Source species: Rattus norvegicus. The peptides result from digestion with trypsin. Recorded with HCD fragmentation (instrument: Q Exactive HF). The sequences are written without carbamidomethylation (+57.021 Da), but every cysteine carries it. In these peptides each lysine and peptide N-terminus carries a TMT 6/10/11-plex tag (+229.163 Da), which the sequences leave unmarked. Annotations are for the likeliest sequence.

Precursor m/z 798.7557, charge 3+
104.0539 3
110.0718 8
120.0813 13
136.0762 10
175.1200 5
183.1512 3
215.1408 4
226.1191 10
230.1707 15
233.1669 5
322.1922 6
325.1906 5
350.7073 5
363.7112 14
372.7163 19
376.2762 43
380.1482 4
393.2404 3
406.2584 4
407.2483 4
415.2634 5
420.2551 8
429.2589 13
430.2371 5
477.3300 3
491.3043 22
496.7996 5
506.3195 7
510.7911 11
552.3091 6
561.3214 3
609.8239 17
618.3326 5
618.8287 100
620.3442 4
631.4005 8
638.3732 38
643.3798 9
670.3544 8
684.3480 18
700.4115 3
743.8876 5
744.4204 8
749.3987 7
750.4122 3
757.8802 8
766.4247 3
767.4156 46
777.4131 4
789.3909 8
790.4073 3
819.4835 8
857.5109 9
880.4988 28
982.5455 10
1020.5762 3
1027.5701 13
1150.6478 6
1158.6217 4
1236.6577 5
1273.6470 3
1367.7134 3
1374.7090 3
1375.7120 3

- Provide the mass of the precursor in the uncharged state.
  2393.245 Da, obtained as 3 × (m/z − 1.00728).

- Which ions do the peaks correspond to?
  y1 +K: 376.2762
y2 +D: 491.3043
y3 +F: 638.3732
y4 +E: 767.4156
y5 +I: 880.4988
y6 +F: 1027.5701
y7 +M: 1158.6217
y8 +D: 1273.6470
b1 +Y: 393.2404
b2 +I: 506.3195
b3 +H: 643.3798
b3 2+: 322.1922
b4 +T: 744.4204
b4 2+: 372.7163
b5 +L: 857.5109
b5 2+: 429.2589
b6 +Y: 1020.5762
b6 2+: 510.7911
b7 2+ +T: 561.3214
b8 +D: 1236.6577
b8 2+: 618.8287
b9 2+ +M: 684.3480
b10 2+ +F: 757.8802
y4-H2O: 749.3987
b4-H2O 2+: 363.7112
b5-H2O 2+: 420.2551
b7-H2O 2+: 552.3091
b8-H2O 2+: 609.8239
int. TL: 215.1408
int. YTD: 380.1482
immonium M: 104.0539
immonium H: 110.0718
immonium F: 120.0813
immonium Y: 136.0762
intact tag: 230.1707

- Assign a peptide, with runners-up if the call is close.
  YIHTLYTDMFIEFDK
ID confidence: 0.99

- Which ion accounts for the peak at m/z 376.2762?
  For m/z 376.2762, the assignment is y1: the last residue (K), charge 1+.

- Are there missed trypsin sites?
  Zero.